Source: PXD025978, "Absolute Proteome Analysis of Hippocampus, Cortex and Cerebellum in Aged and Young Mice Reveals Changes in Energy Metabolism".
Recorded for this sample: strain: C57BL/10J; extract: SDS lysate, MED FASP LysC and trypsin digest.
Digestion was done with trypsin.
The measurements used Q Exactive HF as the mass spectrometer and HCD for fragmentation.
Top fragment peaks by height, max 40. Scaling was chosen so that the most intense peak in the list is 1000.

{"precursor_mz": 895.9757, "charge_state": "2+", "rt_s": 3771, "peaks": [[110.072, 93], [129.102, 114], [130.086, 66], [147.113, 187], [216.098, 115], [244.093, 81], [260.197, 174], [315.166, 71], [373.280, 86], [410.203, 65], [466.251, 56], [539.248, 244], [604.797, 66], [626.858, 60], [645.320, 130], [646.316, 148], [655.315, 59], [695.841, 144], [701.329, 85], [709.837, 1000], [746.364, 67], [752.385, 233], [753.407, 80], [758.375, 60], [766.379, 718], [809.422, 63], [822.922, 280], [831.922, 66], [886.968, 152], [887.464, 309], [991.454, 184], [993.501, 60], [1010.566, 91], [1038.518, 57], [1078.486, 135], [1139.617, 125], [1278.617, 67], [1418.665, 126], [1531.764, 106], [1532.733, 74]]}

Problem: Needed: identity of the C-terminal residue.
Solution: K, lysine.

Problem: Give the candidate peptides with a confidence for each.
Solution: (pyro)-QALNEIETRHNEIIK
Confidence in the match: 0.99
Other possibilities: none in contention

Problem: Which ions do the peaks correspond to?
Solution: 110.072: imm(H); 129.102: y1-18; 130.086: y1-17; 147.113: y1; 216.098: int NE-28; 244.093: int NE; 260.197: y2; 373.280: y3; 410.203: b4; 539.248: b5; 626.858: y10^2; 645.320: b11^2; 701.329: b12-17^2; 709.837: b12^2; 766.379: b13^2; 822.922: b14^2; 886.968: p-18^2; 887.464: p-17^2; 1010.566: y8; 1038.518: b9; 1139.617: y9; 1418.665: b12; 1531.764: b13

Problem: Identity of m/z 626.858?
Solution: That peak, m/z 626.858, is y10^2: the last 10 residues (IETRHNEIIK), charge 2+.

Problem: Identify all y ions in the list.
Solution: y1, y2, y3, y8, y9 and y10.

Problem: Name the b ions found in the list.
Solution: b4, b5, b9, b11, b12, b13 and b14.

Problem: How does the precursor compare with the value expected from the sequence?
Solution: A theoretical m/z of 895.9734 puts the error at +2.6 ppm.